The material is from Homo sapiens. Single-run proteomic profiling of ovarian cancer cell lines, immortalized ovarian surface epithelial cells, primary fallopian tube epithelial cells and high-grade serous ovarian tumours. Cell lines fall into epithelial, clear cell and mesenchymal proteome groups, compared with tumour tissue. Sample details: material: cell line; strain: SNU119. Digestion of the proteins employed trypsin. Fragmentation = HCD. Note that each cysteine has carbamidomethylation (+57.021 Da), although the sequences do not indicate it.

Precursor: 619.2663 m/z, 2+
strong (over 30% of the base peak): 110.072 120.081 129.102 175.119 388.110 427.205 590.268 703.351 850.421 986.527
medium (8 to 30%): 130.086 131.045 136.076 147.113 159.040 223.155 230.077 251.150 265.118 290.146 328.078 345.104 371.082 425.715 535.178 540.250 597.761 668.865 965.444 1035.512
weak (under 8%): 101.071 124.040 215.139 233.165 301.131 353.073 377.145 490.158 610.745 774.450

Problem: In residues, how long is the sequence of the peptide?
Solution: 9 residues in total.

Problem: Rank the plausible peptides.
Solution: [Carbamyl]-DNDFIYHDR
Estimated probability: 0.99
Alternative assignments: -

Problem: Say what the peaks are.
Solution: 175.119 y1, 290.146 y2, 427.205 y3, 590.268 y4, 703.351 y5, 850.421 y6, 425.715 y6 2+, 965.444 y7, 540.250 y8 2+, 159.040 b1, 388.110 b3, 535.178 b4, 371.082 b3-NH3, 131.045 a1, 230.077 ND internal, 301.131 YH internal, 377.145 NDF internal, 110.072 immonium H, 120.081 immonium F, 136.076 immonium Y